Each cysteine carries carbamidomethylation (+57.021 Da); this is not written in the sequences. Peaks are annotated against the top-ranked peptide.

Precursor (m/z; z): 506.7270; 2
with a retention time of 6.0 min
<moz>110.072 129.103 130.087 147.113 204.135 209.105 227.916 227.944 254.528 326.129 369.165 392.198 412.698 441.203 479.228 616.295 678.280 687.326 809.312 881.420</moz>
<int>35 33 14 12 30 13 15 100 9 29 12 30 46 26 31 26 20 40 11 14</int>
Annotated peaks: 147.113 is y1, 204.135 is y2, 392.198 is y4, 479.228 is y5, 616.295 is y6, 687.326 is y7, 412.698 is y8^2, 881.420 is y9, 441.203 is y9^2, 326.129 is b3, 678.280 is b7, 809.312 is b8, 129.103 is y1-H2O, 130.087 is y1-NH3, 209.105 is int(HA), 110.072 is Imm-H
Leading candidate: MGHAHSGMGK (confident, 99%)
Mass error: +1.6 ppm
Explained intensity: 75%
Cleavages seen: 9 of 9
Order taken from the database: none

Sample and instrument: Species listed for the study: Mus musculus and Heterocephalus glaber. Recorded for this sample: extract: in-gel tryptic digest. Peptides were produced with trypsin as the protease. The spectra come from Orbitrap Exploris 480, and fragmentation was by HCD.